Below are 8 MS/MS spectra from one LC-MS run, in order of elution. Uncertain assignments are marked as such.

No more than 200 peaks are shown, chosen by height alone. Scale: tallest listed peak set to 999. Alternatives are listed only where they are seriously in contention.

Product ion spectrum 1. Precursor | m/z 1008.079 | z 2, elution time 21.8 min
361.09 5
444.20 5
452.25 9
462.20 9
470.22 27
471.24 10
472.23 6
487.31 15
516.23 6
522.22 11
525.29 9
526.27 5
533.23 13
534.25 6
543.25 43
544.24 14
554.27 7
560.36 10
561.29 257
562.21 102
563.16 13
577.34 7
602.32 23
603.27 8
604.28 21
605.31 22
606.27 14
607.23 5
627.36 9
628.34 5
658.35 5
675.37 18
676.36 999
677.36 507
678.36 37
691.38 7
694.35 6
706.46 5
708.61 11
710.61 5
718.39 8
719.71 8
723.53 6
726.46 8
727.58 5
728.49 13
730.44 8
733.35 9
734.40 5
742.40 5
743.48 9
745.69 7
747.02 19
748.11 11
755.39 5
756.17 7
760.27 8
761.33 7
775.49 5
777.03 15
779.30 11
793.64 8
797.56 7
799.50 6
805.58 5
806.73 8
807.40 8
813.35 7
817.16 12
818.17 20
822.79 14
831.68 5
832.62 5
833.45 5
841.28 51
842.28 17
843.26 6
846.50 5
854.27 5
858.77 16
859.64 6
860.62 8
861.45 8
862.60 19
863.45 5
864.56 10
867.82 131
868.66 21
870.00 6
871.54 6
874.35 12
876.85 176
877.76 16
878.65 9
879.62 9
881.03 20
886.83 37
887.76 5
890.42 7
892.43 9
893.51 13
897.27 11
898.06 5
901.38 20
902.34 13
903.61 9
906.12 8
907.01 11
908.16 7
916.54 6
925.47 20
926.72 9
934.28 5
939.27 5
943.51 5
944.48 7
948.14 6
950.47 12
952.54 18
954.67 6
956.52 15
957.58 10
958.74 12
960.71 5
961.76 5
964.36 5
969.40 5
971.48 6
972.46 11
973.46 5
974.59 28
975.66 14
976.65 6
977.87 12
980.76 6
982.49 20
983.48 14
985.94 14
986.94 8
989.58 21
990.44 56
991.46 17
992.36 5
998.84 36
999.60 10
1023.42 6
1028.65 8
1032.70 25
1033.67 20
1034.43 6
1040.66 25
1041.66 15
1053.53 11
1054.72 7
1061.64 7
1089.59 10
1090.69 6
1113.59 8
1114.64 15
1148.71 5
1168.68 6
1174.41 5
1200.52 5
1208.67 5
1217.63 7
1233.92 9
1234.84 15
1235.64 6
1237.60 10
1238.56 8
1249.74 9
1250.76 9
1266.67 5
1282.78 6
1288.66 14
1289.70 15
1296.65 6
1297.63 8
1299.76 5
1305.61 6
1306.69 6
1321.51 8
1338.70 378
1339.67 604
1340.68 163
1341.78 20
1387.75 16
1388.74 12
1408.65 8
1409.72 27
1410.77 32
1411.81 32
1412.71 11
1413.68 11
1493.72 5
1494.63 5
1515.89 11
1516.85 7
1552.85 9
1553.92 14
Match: LEKKKVAQDQLRDKAPF with an M+1 precursor
Reliability: strong, 90%
Alternative assignments: none
Calculated mass: 2013.1371 Da
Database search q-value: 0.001
Peaks accounted for: y8 = 974.59 | y15++ = 886.83 | b8 = 925.47 | b9 = 1040.66 | b15++ = 876.85 | a12 = 1409.72 | b15-H2O++ or b15-NH3++ = 867.82 | y8 isotope = 975.66 | b9 isotope = 1041.66

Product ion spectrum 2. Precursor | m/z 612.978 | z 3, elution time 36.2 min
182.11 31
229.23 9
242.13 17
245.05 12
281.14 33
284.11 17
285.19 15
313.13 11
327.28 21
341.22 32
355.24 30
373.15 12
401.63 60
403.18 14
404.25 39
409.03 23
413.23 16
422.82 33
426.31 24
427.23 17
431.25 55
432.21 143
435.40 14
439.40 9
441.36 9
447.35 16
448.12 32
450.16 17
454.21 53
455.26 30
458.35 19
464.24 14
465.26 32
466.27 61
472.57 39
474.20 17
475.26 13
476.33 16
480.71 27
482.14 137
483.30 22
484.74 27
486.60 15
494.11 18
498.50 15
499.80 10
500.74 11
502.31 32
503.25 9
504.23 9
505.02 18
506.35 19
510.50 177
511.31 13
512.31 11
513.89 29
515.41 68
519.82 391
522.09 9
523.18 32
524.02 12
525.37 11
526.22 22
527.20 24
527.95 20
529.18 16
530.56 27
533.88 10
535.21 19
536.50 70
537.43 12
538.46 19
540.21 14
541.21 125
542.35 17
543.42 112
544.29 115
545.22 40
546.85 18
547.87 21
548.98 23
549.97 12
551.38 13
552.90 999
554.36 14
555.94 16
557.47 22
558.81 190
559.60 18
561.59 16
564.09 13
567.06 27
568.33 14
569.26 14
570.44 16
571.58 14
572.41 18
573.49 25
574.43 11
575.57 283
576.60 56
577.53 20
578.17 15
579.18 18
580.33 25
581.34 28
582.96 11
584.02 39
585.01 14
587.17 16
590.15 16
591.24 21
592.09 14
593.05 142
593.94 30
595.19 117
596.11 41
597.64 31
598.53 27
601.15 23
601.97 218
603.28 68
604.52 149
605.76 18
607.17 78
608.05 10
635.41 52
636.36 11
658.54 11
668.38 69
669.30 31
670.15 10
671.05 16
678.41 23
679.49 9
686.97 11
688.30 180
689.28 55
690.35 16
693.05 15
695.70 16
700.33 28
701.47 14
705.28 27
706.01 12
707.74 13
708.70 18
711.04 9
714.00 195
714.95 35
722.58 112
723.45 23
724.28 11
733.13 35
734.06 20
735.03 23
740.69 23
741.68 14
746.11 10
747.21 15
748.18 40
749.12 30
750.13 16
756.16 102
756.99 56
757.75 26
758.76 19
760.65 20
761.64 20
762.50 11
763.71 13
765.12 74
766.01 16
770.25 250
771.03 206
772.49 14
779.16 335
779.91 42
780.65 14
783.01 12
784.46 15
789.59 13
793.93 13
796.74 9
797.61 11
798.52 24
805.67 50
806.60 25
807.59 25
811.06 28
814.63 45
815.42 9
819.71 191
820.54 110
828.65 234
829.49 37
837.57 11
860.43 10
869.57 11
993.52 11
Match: SEREAN[Deamidated]RSRDLGAIVY
Reliability: very strong, 98%
Alternative assignments: none
Calculated mass: 1835.9126 Da
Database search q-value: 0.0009
Peaks accounted for: y1 = 182.11 | y2 = 281.14 | y4 = 465.26 | y6 = 635.41 | y10++ = 575.57 | y14+++ = 541.21 | b4 = 502.31 | b6 = 688.30 | b9++ = 544.29 | b10++ = 601.97 | b13++ = 722.58 | b13+++ = 482.14 | b14++ = 779.16 | b14+++ = 519.82 | b15++ = 828.65 | b15+++ = 552.90 | b10-H2O++ = 593.05 | b15-H2O++ = 819.71 | b4 isotope = 503.25 | y6 isotope = 636.36 | b6 isotope = 689.28

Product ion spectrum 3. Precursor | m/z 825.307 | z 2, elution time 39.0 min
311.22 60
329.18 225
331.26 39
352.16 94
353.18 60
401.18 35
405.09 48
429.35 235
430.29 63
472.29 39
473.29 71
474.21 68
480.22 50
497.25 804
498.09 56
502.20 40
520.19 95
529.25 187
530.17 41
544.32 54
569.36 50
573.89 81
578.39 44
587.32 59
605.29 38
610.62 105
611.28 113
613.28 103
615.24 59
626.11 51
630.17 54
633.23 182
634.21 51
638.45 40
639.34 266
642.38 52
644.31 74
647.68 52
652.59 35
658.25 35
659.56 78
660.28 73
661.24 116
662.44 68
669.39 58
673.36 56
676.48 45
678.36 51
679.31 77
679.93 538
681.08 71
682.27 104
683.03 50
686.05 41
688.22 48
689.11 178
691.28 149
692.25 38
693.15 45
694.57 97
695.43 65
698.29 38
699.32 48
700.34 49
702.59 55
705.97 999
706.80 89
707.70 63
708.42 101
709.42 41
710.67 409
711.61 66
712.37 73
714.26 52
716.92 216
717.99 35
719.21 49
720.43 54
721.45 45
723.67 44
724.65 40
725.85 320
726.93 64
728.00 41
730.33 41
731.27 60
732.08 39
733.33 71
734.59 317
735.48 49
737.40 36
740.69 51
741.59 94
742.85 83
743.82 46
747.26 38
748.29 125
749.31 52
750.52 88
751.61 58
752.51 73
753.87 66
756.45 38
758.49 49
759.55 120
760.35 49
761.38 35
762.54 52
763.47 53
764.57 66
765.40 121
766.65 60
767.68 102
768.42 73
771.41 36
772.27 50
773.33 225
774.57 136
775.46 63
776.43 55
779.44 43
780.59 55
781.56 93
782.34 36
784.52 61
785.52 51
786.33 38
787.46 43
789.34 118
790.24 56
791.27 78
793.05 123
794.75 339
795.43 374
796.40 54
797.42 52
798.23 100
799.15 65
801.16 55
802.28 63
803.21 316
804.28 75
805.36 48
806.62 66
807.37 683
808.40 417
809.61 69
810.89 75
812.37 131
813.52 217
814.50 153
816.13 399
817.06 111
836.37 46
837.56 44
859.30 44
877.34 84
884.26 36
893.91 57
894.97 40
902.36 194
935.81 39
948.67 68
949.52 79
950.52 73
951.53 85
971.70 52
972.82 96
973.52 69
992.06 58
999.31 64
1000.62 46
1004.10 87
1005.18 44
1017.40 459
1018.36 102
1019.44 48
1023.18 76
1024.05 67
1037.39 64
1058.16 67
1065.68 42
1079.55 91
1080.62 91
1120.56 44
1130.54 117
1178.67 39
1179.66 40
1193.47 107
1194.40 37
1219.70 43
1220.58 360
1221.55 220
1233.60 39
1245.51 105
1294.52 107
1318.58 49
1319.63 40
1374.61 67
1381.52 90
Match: N[Deamidated]C[Carbamidomethyl]EDIDEC[Carbamidomethyl]RTSSY
Reliability: very strong, 99%
Alternative assignments: none
Calculated mass: 1648.5981 Da
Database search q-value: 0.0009
Peaks accounted for: y5 = 613.28 | y6 = 773.33 | y7 = 902.36 | y8 = 1017.40 | y9 = 1130.54 | y10 = 1245.51 | y11 = 1374.61 | b3 = 405.09 | b4 = 520.19 | b5 = 633.23 | b6 = 748.29 | b7 = 877.34 | b8 = 1037.39 | b9 = 1193.47 | b10 = 1294.52 | b11 = 1381.52 | b4-H2O = 502.20 | b5-H2O = 615.24 | b6-NH3 = 731.27 | b7-H2O = 859.30 | prec-H2O++ = 816.13 | b5 isotope = 634.21 | b6 isotope = 749.31 | y8 isotope = 1018.36 | b9 isotope = 1194.40

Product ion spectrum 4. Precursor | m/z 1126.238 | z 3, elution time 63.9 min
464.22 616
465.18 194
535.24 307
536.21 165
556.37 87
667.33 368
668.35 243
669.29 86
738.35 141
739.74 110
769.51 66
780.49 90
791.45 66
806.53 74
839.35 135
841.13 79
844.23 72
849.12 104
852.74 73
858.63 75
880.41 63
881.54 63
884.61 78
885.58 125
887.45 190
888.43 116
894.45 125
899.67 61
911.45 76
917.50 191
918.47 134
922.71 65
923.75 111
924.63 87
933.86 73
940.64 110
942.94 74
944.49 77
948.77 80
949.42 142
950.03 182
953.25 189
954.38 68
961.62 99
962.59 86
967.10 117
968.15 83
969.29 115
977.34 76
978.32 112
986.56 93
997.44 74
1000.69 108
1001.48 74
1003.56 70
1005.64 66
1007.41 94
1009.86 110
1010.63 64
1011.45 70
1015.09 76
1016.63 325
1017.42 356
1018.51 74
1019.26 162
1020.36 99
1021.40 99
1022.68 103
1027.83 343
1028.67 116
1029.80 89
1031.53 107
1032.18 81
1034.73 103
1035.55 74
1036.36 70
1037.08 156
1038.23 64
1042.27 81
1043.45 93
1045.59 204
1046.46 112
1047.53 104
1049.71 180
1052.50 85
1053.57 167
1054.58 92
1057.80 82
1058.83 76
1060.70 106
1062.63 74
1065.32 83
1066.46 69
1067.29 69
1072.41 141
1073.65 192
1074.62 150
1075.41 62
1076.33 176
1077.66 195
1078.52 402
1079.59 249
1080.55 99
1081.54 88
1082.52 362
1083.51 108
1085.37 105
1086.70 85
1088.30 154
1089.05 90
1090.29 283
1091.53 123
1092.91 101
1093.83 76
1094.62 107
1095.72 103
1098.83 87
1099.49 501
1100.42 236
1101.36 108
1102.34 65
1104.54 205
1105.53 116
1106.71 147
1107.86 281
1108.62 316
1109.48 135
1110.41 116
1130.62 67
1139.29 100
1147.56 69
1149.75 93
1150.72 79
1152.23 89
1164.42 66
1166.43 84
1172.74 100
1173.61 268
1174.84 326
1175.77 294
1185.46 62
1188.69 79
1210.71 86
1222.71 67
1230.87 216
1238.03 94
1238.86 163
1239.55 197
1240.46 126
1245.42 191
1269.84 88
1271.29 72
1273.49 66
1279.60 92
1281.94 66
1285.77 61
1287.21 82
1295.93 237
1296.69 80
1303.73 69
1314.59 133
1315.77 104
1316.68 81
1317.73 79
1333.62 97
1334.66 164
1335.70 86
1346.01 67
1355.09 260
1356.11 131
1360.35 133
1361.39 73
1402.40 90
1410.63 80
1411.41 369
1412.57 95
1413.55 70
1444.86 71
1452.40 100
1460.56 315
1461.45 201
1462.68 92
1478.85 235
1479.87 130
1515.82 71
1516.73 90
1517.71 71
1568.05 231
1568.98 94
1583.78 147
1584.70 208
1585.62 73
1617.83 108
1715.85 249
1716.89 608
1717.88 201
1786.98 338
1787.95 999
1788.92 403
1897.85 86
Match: IQSKVTELQPRVVPQTQESQPDSNLC[Carbamidomethyl]GSHL with an M+1 precursor
Reliability: strong, 85%
Alternative assignments: none
Calculated mass: 3374.6889 Da
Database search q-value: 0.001
Peaks accounted for: y8 = 887.45 | y10 = 1099.49 | y12 = 1314.59 | y17 = 1897.85 | y17++ = 949.42 | y21++ = 1174.84 | y23++ = 1295.93 | y24++ = 1360.35 | y25++ = 1410.63 | y26++ = 1460.56 | y27+++ = 1016.63 | y28++ = 1568.05 | b5 = 556.37 | b8 = 899.67 | b9 = 1027.83 | b13 = 1478.85 | b15++ = 852.74 | b17++ = 967.10 | b18++ = 1031.53 | b20++ = 1139.29 | b22++ = 1245.42 | b8-H2O = 881.54 | b16-H2O = 1786.98 | y8 isotope = 888.43 | b9 isotope = 1028.67 | y10 isotope = 1100.42 | y12 isotope = 1315.77 | b13 isotope = 1479.87

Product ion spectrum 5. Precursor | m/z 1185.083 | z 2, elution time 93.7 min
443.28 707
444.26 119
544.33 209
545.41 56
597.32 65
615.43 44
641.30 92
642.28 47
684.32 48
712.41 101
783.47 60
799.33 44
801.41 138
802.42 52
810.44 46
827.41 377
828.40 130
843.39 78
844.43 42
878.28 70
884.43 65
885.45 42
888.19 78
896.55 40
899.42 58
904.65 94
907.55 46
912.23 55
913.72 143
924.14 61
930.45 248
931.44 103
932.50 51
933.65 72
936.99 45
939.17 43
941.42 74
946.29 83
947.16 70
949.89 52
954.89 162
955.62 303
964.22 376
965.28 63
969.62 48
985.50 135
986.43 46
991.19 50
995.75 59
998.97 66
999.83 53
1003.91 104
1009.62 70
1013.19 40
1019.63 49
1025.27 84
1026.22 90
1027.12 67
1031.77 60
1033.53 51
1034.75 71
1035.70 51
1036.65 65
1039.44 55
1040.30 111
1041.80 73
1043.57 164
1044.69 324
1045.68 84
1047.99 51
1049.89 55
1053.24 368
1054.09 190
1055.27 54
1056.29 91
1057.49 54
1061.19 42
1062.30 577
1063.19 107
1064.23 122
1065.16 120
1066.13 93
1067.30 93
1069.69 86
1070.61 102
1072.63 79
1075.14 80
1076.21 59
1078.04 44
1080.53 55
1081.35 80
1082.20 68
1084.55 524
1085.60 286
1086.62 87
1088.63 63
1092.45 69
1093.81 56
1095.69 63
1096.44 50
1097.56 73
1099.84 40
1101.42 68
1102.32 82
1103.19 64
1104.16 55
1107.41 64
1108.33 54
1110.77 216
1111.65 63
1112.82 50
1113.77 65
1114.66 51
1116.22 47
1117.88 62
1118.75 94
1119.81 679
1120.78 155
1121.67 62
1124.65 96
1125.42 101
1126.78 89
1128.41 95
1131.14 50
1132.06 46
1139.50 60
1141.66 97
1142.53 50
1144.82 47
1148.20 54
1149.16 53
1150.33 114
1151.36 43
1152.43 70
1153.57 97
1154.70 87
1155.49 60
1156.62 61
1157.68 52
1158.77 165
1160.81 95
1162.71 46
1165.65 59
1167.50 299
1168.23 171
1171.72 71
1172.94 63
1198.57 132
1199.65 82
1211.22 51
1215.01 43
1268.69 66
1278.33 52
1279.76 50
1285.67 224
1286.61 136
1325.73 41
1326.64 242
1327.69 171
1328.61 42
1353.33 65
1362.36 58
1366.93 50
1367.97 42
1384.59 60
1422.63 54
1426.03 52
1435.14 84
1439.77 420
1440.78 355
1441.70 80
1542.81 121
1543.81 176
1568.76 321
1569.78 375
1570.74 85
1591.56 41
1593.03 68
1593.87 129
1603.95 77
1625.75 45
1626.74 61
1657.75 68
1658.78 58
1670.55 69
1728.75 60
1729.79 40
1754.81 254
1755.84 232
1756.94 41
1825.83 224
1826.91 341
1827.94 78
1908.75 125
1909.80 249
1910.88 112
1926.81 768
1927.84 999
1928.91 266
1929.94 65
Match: NQELRADGTVNQIEGEATPVN[Deamidated]L
Reliability: strong, 95%
Alternative assignments: none
Calculated mass: 2368.1506 Da
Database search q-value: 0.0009
Peaks accounted for: y4 = 443.28 | y5 = 544.33 | y6 = 615.43 | y8 = 801.41 | y9 = 930.45 | y10 = 1043.57 | y12 = 1285.67 | y15 = 1542.81 | y16 = 1657.75 | y17 = 1728.75 | y20++ = 1064.23 | b5 = 641.30 | b6 = 712.41 | b7 = 827.41 | b8 = 884.43 | b9 = 985.50 | b10 = 1084.55 | b11 = 1198.57 | b12 = 1326.64 | b13 = 1439.77 | b14 = 1568.76 | b15 = 1625.75 | b16 = 1754.81 | b17 = 1825.83 | b18 = 1926.81 | b18++ = 964.22 | b20++ = 1062.30 | b21++ = 1119.81 | y6-H2O = 597.32 | y11-H2O = 1153.57 | b7-NH3 = 810.44 | b18-NH3 = 1909.80 | y4 isotope = 444.26 | y5 isotope = 545.41 | b5 isotope = 642.28 | y8 isotope = 802.42 | b7 isotope = 828.40 | b8 isotope = 885.45 | y9 isotope = 931.44 | b9 isotope = 986.43 | b10 isotope = 1085.60 | y11-H2O isotope = 1154.70 | b11 isotope = 1199.65 | y12 isotope = 1286.61 | b12 isotope = 1327.69 | b13 isotope = 1440.78 | b14 isotope = 1569.78 | y16 isotope = 1658.78 | y17 isotope = 1729.79 | b16 isotope = 1755.84 | b18-NH3 isotope = 1910.88 | b18 isotope = 1927.84

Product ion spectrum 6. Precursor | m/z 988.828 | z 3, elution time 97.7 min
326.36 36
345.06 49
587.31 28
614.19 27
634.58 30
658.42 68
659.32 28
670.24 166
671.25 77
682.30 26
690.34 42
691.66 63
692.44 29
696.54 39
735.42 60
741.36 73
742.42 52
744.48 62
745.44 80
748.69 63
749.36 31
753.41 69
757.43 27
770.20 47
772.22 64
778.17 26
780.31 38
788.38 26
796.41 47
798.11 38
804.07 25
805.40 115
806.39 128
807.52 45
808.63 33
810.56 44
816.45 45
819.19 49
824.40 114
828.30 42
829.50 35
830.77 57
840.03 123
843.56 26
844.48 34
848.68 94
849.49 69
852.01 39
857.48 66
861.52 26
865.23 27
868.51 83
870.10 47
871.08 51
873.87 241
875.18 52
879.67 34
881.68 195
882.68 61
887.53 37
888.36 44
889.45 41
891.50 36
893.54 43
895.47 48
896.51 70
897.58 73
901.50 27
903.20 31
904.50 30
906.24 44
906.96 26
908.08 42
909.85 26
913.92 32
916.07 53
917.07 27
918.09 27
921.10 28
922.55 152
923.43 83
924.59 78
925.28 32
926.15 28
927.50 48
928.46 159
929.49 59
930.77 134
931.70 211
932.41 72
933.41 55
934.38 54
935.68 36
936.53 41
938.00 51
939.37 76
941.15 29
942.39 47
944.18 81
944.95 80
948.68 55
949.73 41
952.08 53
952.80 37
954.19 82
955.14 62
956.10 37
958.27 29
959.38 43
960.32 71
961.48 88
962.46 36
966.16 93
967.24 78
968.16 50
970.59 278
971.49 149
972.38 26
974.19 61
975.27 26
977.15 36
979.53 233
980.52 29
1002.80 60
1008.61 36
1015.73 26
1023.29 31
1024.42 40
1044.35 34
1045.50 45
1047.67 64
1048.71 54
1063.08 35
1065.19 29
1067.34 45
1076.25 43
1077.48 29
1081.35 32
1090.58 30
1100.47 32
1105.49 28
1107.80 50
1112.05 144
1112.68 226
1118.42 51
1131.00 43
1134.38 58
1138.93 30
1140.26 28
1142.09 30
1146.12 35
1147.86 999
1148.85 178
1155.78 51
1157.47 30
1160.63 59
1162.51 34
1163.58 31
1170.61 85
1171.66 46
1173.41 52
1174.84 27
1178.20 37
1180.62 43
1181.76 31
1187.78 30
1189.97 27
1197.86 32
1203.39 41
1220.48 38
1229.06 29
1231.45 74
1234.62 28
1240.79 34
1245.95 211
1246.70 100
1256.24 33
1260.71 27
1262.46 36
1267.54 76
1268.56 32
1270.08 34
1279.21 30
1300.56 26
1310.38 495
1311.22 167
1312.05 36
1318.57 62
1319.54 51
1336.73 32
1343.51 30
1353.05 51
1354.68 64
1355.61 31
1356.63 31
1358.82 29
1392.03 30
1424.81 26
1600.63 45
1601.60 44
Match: KEGEPIGTNVISIEAASPRGSEAPVEYY with an M+1 precursor
Reliability: strong, 90%
Alternative assignments: none
Calculated mass: 2962.4560 Da
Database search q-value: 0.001
Peaks accounted for: y2 = 345.06 | y5 = 670.24 | y6 = 741.36 | y10 = 1170.61 | y11 = 1267.54 | y12 = 1354.68 | b16++ = 805.40 | b22++ = 1112.05 | b23++ = 1147.86 | b25++ = 1245.95 | b26++ = 1310.38 | b26+++ = 873.87 | b27+++ = 928.46 | b17-H2O++ = 840.03 | y5 isotope = 671.25 | y10 isotope = 1171.66 | y11 isotope = 1268.56 | y12 isotope = 1355.61

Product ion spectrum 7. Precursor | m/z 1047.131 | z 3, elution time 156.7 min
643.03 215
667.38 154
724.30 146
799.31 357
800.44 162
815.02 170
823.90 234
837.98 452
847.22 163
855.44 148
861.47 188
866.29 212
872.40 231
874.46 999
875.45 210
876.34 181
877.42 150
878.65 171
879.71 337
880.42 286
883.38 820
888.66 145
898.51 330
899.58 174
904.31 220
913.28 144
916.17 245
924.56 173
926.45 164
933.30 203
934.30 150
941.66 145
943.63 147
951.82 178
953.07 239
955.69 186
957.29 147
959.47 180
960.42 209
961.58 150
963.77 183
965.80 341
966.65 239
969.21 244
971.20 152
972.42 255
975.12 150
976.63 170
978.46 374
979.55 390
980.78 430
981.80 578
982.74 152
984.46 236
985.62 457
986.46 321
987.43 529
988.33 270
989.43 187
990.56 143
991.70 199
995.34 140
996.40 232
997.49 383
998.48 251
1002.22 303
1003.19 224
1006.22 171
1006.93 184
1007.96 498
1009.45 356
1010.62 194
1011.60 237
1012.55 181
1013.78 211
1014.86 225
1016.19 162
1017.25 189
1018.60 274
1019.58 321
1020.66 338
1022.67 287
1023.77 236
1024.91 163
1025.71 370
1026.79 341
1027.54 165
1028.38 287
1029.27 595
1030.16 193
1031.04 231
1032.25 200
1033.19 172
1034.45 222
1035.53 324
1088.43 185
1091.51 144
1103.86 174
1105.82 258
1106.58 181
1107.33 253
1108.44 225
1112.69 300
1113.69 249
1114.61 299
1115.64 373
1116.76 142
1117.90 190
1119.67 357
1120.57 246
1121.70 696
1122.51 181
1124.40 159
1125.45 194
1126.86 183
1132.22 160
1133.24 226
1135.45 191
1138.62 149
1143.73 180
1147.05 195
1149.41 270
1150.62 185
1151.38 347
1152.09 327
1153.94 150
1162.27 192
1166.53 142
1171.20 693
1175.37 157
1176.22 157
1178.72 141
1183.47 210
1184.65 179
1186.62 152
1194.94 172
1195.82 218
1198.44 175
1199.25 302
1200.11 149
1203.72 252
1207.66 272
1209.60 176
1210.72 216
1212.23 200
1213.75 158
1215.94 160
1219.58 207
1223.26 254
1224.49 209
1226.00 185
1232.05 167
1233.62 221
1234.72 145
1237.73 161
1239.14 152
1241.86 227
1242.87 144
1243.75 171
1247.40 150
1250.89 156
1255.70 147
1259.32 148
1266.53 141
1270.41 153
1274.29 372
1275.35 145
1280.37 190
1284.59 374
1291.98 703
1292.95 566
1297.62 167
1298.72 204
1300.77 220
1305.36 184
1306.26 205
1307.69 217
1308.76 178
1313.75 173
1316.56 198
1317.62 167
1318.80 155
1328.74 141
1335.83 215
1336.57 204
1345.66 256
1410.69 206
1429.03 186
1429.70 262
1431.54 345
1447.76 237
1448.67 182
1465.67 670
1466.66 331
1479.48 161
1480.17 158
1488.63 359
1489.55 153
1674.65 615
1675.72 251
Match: AGNGIIC[Carbamidomethyl]GEDTDLDGWPNENLVC[Carbamidomethyl]VAN[Deamidated]ATY
Reliability: strong, 90%
Alternative assignments: none
Calculated mass: 3138.3546 Da
Peaks accounted for: y7 = 799.31 | y8 = 898.51 | y10 = 1125.45 | y13 = 1465.67 | b9 = 872.40 | b10 = 987.43 | b11 = 1088.43 | b13 = 1316.56 | b14 = 1431.54 | b15 = 1488.63 | b16 = 1674.65 | b16++ = 837.98 | b19++ = 1007.96 | b21++ = 1121.70 | b22++ = 1171.20 | b24++ = 1300.77 | y7 isotope = 800.44 | y8 isotope = 899.58 | b10 isotope = 988.33 | b13 isotope = 1317.62 | y13 isotope = 1466.66 | b15 isotope = 1489.55 | b16 isotope = 1675.72

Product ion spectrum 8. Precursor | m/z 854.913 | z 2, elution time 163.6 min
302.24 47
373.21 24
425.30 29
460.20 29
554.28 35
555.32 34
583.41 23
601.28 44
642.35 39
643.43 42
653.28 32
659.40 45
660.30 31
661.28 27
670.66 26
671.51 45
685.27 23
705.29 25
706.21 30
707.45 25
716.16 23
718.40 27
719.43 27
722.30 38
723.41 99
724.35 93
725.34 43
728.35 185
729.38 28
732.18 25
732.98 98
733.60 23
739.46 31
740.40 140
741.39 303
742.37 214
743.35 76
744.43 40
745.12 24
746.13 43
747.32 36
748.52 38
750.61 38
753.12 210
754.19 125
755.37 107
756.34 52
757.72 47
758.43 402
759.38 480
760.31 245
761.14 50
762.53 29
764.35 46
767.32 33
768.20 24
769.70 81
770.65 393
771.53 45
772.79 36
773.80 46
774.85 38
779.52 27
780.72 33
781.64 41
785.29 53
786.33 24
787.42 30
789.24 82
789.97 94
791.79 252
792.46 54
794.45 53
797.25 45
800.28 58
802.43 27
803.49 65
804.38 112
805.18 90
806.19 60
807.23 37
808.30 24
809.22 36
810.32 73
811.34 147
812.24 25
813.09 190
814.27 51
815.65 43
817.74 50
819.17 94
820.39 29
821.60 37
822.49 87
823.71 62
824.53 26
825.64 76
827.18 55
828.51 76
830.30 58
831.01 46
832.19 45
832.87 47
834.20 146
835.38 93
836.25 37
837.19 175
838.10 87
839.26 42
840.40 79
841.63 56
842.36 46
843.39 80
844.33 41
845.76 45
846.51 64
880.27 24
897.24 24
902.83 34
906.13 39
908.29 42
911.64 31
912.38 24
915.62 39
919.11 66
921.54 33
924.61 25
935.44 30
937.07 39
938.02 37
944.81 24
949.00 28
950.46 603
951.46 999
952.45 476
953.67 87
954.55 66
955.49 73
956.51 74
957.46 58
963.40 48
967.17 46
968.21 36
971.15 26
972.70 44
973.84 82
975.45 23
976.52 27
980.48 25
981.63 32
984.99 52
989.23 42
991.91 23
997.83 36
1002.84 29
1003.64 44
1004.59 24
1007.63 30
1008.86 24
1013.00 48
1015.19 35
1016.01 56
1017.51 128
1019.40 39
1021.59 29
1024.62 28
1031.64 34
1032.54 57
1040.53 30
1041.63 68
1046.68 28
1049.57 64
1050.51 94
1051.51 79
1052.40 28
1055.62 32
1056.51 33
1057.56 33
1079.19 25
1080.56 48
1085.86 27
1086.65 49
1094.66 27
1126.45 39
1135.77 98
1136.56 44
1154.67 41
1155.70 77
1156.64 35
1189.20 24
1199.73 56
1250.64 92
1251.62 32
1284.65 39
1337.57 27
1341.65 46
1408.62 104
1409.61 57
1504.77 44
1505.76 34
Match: TGSLN[Deamidated]WVPVTVEGYW
Reliability: moderate, 65%
Alternative assignments: none
Peaks accounted for: y3 = 425.30 | y4 = 554.28 | y5 = 653.28 | y8 = 950.46 | y9 = 1049.57 | b7 = 759.38 | b9 = 955.49 | b10 = 1056.51 | b11 = 1155.70 | b12 = 1284.65 | b13 = 1341.65 | b14 = 1504.77 | b6-H2O = 642.35 | b7-H2O = 741.39 | b7 isotope = 760.31 | b11 isotope = 1156.64 | b14 isotope = 1505.76

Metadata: Sample: Homo sapiens. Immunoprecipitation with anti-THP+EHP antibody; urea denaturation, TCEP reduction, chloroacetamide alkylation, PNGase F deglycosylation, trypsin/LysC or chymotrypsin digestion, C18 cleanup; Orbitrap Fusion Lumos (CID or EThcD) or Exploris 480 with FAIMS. The sample: method: Orbitrap Fusion Lumos, chymotrypsin digest, CID. For digestion, chymotrypsin was used. Acquired with CID fragmentation. MS2 resolution: low (0.5 m/z tolerance).